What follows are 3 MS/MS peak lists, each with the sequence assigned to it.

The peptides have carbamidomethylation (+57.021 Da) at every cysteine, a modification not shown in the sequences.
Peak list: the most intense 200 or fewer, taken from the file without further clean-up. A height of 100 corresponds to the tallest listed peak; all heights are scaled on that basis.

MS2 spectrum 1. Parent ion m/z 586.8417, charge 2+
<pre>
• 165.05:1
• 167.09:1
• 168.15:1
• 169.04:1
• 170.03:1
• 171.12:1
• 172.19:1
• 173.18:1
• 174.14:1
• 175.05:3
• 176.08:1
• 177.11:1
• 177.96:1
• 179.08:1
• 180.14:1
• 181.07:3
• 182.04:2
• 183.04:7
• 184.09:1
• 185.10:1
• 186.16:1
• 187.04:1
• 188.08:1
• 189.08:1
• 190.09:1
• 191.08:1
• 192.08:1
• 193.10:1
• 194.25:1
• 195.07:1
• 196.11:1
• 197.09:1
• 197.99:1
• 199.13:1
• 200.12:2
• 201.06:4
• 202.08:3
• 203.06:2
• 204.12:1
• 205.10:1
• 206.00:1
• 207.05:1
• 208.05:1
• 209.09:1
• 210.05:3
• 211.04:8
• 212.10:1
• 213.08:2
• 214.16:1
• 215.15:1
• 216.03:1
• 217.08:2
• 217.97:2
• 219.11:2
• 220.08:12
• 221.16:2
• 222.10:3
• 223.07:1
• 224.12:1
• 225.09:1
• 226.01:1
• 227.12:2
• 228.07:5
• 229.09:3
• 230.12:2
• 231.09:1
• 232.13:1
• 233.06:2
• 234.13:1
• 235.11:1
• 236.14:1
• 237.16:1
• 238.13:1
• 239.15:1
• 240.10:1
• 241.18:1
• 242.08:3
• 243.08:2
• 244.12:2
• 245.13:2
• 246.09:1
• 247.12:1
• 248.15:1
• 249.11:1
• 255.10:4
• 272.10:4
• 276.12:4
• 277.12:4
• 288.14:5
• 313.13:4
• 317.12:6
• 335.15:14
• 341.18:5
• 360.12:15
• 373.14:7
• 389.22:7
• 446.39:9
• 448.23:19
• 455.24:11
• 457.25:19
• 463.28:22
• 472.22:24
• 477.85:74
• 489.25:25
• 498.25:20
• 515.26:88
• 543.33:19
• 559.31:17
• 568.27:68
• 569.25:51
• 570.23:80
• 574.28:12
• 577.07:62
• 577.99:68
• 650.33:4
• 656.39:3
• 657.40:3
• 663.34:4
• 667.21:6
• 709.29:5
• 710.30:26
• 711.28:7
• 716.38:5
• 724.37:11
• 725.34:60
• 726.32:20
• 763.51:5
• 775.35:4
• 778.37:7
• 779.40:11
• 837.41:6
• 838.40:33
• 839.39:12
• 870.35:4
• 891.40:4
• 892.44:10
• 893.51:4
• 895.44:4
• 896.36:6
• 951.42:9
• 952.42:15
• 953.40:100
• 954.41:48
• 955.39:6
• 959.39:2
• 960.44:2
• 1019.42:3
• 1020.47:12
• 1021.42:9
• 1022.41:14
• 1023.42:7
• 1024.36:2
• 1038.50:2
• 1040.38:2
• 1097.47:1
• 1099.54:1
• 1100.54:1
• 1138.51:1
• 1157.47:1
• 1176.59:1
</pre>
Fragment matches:
* 953.40 = y8
* 577.99 = parent-H2O^2+
* 725.34 = y6
* 954.41 = y8 isotope
* 838.40 = y7
* 710.30 = b6
* 463.28 = y4
* 726.32 = y6 isotope
* 543.33 = y9^2+
* 448.23 = b4
* 335.15 = b3 or y3
* 1022.41 = b9
* 839.39 = y7 isotope
* 220.08 = b2
* 951.42 = b8
* 711.28 = b6 isotope
* 1023.42 = b9 isotope
* 317.12 = b3-H2O
* 222.10 = y2
Match: SK[+4.0251]DIFDQLAK[+4.0251] [almost certain]
Molecular formula: C52H77[2H]8N13O17; Mass error: -0.0 ppm; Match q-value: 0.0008; Order taken from the database: F5-D6, Q7-L8

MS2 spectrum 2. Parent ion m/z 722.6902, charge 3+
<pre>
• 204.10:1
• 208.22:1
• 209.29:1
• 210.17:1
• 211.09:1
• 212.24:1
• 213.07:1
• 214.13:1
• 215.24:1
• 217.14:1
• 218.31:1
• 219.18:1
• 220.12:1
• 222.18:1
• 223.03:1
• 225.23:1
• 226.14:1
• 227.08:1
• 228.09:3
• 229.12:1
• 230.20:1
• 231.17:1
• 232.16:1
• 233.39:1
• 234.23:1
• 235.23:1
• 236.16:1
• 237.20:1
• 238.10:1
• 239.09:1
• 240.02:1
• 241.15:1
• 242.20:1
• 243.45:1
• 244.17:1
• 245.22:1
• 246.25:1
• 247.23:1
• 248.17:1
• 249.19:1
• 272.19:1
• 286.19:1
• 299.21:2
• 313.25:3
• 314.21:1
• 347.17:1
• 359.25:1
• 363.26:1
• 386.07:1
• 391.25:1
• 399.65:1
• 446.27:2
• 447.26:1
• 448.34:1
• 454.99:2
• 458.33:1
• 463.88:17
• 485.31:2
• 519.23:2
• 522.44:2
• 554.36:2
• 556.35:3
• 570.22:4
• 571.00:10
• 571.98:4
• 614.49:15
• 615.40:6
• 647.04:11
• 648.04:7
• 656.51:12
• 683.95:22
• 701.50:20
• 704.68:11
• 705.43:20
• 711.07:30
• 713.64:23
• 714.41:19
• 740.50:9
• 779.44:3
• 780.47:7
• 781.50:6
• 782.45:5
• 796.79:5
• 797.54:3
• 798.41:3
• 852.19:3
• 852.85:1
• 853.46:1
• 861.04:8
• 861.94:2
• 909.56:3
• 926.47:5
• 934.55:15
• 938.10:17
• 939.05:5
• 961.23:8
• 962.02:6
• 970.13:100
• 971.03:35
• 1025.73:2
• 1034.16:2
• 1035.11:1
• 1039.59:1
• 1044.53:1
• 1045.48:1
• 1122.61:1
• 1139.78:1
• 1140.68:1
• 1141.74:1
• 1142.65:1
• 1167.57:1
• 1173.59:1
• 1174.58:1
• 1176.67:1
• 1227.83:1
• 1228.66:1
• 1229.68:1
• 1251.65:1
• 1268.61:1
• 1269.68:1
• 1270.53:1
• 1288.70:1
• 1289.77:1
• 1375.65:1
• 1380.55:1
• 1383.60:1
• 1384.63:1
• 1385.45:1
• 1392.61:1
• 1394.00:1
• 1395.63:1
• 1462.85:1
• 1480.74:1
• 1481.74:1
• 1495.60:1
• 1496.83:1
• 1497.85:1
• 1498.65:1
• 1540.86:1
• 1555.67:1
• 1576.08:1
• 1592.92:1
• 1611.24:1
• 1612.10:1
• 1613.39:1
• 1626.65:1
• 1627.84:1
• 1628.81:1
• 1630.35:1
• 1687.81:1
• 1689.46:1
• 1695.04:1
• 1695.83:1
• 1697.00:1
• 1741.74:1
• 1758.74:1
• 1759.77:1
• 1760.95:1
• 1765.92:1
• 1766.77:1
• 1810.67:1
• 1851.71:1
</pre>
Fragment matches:
* 970.13 = y16^2+
* 934.55 = y15^2+
* 647.04 = y16^3+
* 740.50 = y12^2+
* 861.04 = y14^2+
* 228.09 = b2
* 313.25 = y2
* 446.27 = b4
* 1034.16 = y17^2+
Match: VQAM[+15.9949]QISSEK[+4.0251]EEDDNEK[+4.0251]R[+6.0201] [almost certain]
Molecular formula: C79[13C]6H134[2H]8N26O37S; Mass error: +1.6 ppm; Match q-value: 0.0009; Order taken from the database: Q5-I6, S7-E16, K17-R18

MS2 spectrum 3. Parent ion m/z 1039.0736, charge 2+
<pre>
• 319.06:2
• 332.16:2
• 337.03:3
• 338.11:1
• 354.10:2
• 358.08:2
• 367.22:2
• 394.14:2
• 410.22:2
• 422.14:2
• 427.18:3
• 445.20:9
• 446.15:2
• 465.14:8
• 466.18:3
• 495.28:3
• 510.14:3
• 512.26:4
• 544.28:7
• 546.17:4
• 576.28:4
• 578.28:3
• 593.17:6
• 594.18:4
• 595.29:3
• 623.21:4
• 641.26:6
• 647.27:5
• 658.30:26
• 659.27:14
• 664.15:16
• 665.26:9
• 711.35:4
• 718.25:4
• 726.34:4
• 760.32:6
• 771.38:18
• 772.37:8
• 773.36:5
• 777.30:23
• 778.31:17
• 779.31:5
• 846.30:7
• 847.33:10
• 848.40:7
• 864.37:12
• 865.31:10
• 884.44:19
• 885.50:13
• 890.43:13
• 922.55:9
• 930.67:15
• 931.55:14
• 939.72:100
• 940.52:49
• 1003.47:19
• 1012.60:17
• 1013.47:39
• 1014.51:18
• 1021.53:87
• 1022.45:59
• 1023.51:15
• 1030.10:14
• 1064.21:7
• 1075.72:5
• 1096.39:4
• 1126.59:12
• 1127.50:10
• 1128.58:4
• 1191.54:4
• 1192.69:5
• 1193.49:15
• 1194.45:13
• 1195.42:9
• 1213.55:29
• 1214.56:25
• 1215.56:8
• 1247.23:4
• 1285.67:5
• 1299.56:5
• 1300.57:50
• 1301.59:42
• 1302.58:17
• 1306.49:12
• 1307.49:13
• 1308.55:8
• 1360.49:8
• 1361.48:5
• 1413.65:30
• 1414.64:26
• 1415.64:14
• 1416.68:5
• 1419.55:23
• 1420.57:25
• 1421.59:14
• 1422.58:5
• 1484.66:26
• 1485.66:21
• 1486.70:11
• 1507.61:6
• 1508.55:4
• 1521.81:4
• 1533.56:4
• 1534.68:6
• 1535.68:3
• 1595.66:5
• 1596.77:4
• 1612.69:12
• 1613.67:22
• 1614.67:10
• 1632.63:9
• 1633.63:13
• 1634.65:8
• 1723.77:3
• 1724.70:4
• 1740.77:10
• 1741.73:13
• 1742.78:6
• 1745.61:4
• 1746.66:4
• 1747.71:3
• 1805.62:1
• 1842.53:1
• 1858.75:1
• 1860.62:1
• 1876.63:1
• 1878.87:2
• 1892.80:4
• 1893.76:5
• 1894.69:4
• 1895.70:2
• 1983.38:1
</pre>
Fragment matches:
* 939.72 = y16^2+
* 1300.57 = y11
* 1301.59 = y11 isotope
* 1013.47 = y8
* 1413.65 = y12
* 1213.55 = y10
* 1414.64 = y12 isotope
* 658.30 = y5
* 1484.66 = y13
* 1214.56 = y10 isotope
* 1420.57 = b13 isotope
* 777.30 = b7
* 1419.55 = b13
* 1485.66 = y13 isotope
* 1003.47 = y17^2+
* 884.44 = y7
* 771.38 = y6
* 1014.51 = y8 isotope
* 664.15 = b6
* 1193.49 = b11
* 1030.10 = parent-H2O^2+
* 659.27 = y5 isotope
* 885.50 = y7 isotope
* 1741.73 = y15 isotope
* 1194.45 = b11 isotope
* 864.37 = b8
* 1612.69 = y14
* 1306.49 = b12
* 1126.59 = y9
* 1740.77 = y15
* 1127.50 = y9 isotope
* 847.33 = b8-NH3
* 665.26 = b6 isotope
* 445.20 = y3
* 1632.63 = b15
* 772.37 = y6 isotope
* 465.14 = b4
* 544.28 = y4
* 846.30 = b8-H2O
* 593.17 = b5
* 641.26 = y5-NH3
* 760.32 = b7-NH3
* 647.27 = b6-NH3
* 1893.76 = b17 isotope
* 1892.80 = b17
* 1533.56 = b14
* 466.18 = b4 isotope
* 1723.77 = y15-NH3
* 427.18 = y3-H2O
* 337.03 = b3
* 332.16 = y2
* 446.15 = y3 isotope
* 319.06 = b3-H2O
Match: AQHQQALSSLELLNVLFR[+10.0083] [almost certain]
Molecular formula: C86[13C]6H151N23[15N]4O27; Mass error: -1.4 ppm; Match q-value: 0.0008; Order taken from the database: none

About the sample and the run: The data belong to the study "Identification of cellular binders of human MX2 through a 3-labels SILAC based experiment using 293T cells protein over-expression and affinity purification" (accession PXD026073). Sampled organism(s): Homo sapiens. Proteolysis: trypsin. Instrument = LTQ Orbitrap Velos. The fragment scans are low resolution (about ±0.5 m/z).